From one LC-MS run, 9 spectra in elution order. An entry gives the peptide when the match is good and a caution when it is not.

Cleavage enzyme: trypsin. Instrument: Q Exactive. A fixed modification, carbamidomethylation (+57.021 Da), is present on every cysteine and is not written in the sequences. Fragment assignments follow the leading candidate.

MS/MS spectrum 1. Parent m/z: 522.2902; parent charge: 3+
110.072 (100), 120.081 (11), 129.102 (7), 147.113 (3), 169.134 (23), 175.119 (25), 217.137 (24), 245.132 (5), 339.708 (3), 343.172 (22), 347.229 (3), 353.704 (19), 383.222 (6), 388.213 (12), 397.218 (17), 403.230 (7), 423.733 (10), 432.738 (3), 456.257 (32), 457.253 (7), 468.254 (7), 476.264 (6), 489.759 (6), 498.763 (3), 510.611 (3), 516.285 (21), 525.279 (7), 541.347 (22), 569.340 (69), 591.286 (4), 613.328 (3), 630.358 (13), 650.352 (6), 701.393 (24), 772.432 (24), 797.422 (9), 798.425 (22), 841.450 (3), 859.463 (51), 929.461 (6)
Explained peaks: none made
Likeliest peptide: none found

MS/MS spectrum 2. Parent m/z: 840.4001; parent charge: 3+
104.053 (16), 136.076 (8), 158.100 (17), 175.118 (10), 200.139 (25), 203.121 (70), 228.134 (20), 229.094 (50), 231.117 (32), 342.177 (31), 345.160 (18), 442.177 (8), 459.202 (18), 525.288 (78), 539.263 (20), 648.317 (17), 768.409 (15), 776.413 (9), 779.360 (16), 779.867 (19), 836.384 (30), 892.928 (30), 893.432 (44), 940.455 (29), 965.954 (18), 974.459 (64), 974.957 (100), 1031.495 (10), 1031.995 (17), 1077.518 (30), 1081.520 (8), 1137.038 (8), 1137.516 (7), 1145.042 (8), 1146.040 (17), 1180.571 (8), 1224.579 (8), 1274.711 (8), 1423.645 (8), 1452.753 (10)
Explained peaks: y1 +R (175.12) | y5 (525.29) | y7 +KD (768.41) | y9 +GD (940.46) | y10 +H (1077.52) | y10^2 (539.26) | y12^2 +AF (648.32) | y14^2 +FD (779.36) | y15^2 +N (836.38) | y16^2 +L (892.93) | y17^2 +Y (974.46) | y20^2 +NNI (1145.04) | b2 +MV (231.12) | b3 +N (345.16) | b4 +N (459.20) | b10 (1224.58) | y17-NH3^2 (965.95) | b4-NH3 (442.18) | a2 (203.12) | internal NI-CO (200.14) | internal NI (228.13) | internal NN (229.09) | internal NNI (342.18) | Imm-M (104.05) | Imm-Y (136.08) | y14^2+i (779.87) | y16^2+i (893.43) | y17^2+i (974.96)
Likeliest peptide: MVNNIYLNFDAFHGDKDHGGVR, probability 75%

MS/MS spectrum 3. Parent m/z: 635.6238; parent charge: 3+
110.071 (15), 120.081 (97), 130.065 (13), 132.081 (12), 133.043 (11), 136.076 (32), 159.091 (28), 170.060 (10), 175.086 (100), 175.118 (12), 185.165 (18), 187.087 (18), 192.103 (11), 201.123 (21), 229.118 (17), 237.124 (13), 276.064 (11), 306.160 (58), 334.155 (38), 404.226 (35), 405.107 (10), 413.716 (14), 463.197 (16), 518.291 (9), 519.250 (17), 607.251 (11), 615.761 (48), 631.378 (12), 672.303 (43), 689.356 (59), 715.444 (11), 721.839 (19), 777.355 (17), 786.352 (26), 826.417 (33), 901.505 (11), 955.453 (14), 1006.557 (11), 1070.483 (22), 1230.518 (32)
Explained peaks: none made
Likeliest peptide: unidentified

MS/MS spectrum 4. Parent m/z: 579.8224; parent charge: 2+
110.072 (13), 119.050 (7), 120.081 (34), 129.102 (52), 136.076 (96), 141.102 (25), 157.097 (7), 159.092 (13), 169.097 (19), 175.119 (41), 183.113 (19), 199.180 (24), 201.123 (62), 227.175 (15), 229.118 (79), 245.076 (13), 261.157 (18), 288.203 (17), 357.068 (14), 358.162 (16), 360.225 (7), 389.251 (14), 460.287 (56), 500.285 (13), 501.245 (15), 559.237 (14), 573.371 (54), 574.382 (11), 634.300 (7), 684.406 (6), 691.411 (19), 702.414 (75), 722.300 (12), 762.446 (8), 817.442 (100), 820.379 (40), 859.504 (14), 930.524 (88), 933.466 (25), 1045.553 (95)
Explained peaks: y1 +R (175.12) | y2 +L (288.20) | y3 +T (389.25) | y4 +A (460.29) | y6 +E[Methyl]V (702.41) | y7 +D (817.44) | y8 +L (930.52) | y9 +D (1045.55) | b2 +ID (229.12) | y6-H2O (684.41) | a2 (201.12) | internal DE[Methyl]V (358.16)
Likeliest peptide: IDLDE[Methyl]VATLR, probability 30%

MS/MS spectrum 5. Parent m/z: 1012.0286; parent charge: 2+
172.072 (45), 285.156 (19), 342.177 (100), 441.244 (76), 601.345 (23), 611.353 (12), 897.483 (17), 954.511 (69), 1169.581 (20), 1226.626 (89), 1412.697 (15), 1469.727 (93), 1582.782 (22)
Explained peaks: y5 (601.35) | y8 +PAQ (897.48) | y9 +G (954.51) | y11 +SQ (1169.58) | y12 +G (1226.63) | y13 +W (1412.70) | y14 +G (1469.73) | y15 +I (1582.78) | b1 +[Carbamyl]-Q (172.07) | b2 +I (285.16) | b3 +G (342.18) | b4 +V (441.24) | b6 +IG (611.35)
Likeliest peptide: [Carbamyl]-QIGVIGWGSQGPAQAQNLR, probability 90%

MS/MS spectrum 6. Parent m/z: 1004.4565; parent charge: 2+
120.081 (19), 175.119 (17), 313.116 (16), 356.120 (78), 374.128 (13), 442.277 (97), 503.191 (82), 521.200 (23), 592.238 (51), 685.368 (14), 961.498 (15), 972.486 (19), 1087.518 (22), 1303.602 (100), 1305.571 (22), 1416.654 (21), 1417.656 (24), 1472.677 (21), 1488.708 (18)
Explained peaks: y1 +R (175.12) | y4 +PLG (442.28) | y6 +NE (685.37) | y8 +TW (972.49) | y9 +D (1087.52) | y11 +SE (1303.60) | y12 +I (1416.65) | b4 (374.13) | b5 +F (521.20) | b6 +A (592.24) | b4-H2O (356.12) | b5-H2O (503.19) | Imm-F (120.08) | y12+i (1417.66)
Likeliest peptide: [Carbamyl]-ADGSFAISEDTWNEPLGR, probability 90%

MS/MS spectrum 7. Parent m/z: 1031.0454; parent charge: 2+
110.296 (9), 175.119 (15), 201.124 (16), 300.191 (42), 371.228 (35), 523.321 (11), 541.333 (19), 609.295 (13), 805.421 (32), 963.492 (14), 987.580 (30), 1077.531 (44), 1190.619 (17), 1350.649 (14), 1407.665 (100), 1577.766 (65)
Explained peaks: none made
Likeliest peptide: unknown

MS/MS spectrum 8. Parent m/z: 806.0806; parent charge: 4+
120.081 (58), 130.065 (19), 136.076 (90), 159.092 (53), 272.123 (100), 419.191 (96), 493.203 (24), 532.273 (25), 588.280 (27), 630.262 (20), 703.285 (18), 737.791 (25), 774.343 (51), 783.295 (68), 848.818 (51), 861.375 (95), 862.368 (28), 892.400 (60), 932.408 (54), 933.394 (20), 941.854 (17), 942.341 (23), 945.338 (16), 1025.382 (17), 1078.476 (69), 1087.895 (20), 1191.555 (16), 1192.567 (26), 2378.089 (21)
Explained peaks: y4 (588.28) | y6 +GE (774.34) | y7 +S (861.38) | y8 +A (932.41) | b12^2 (703.29) | b13^2 +C (783.30) | b14^2 +M (848.82) | b15^2 +W (941.85) | b17^2 +YE (1087.90) | Imm-Y (136.08) | Imm-W (159.09)
Likeliest peptide: DGDQHNNLHDMQCMWYELASGESYYR with an M+2 precursor, probability 90%

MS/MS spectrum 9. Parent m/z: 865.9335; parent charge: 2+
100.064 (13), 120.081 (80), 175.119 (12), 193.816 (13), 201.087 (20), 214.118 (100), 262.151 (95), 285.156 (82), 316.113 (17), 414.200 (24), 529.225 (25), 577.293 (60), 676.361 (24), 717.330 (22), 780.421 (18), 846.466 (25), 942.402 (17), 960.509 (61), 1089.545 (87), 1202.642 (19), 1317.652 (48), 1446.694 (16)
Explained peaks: y1 +R (175.12) | y2 +S (262.15) | y5 +SLD (577.29) | y6 +V (676.36) | y8 +GL (846.47) | y9 +N (960.51) | y10 +E (1089.55) | y11 +I (1202.64) | y12 +D (1317.65) | y13 +E (1446.69) | b2 +[Carbamyl]-GL (214.12) | b3 +A (285.16) | b4 +E (414.20) | b5 +D (529.23) | b9 (942.40) | internal AE (201.09) | internal AED (316.11)
Likeliest peptide: [Carbamyl]-GLAEDIENGLVSLDSR, probability 85%